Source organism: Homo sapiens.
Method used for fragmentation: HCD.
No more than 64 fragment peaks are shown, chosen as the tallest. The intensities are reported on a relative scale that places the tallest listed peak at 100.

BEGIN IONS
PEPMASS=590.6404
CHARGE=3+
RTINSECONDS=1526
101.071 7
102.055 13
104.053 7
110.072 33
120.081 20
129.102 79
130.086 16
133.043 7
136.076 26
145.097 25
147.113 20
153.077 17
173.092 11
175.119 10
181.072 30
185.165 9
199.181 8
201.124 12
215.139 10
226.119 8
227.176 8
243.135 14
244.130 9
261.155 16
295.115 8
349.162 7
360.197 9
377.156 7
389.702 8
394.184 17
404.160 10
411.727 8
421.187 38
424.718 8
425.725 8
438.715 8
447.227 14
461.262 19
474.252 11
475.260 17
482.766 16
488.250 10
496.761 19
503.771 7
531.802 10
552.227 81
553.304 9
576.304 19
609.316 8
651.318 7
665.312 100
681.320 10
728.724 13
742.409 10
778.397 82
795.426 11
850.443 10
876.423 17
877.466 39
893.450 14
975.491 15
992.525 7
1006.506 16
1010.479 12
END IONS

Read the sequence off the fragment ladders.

The uncharged mass of the precursor at m/z 590.6404 (3+) is 1768.899 Da.

y series, C-terminal end first, starting from the mass of water plus a proton (19.018):
y1 147.113: +128.095 = K
y2 261.155: +114.042 = N
y3 421.187: +160.032 = C(+57.02)
y4 552.227: +131.040 = M
y5 665.312: +113.085 = L/I
y6 778.397: +113.085 = L/I
y7 877.466: +99.069 = V
y8 1006.506: +129.040 = E
Subtracting the last y ion from MH+: 763.40 = residues left unassigned

b ions: N-terminus first, starting mass one proton (1.007):
b1 181.072: +180.065 = H with the terminal +43.01
b2 295.115: +114.043 = N
b3 394.184: +99.069 = V
b5 651.318: +257.134 = maybe A + W, or E + K, or R + T; order not shown
b7 893.450: +242.132 = maybe E + L/I, or K + N; order not shown
b8 992.525: +99.075 = V

Given the precursor mass, the b ion at 651.318 and the y ion at 1006.506 break bonds that are 113.09 apart: L/I

These singly charged ions give only part of the sequence: (+43.01)-HNV{257.134}LEVLLMC(+57.02)NK. Leu and Ile weigh the same, so both are written L.

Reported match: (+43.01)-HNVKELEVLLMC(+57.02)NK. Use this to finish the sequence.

257.134 = KE (calculated 257.138)
Calculated mass 1768.896 Da; observed 1768.899 Da.

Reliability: 99%
Matched peaks:
665.312,y5
778.397,y6
552.227,y4
129.102,y1-H2O
877.466,y7
421.187,y3
110.072,imm H
181.072,b1
147.113,y1
496.761,b8 2+
153.077,a1
876.423,b7-NH3
394.184,b3
261.155,y2
130.086,y1-NH3
1006.506,y8
975.491,b8-NH3
243.135,int. EL
893.450,b7
447.227,b7 2+
102.055,imm E
795.426,y13 2+
404.160,y3-NH3
215.139,int. EL-CO
488.250,b8-NH3 2+
553.304,b9 2+
244.130,y2-NH3
438.715,b7-NH3 2+
389.702,y6 2+
295.115,b2
199.181,int. LL-CO
227.176,int. LL
651.318,b5
133.043,imm C(cam)
377.156,b3-NH3
992.525,b8
104.053,imm M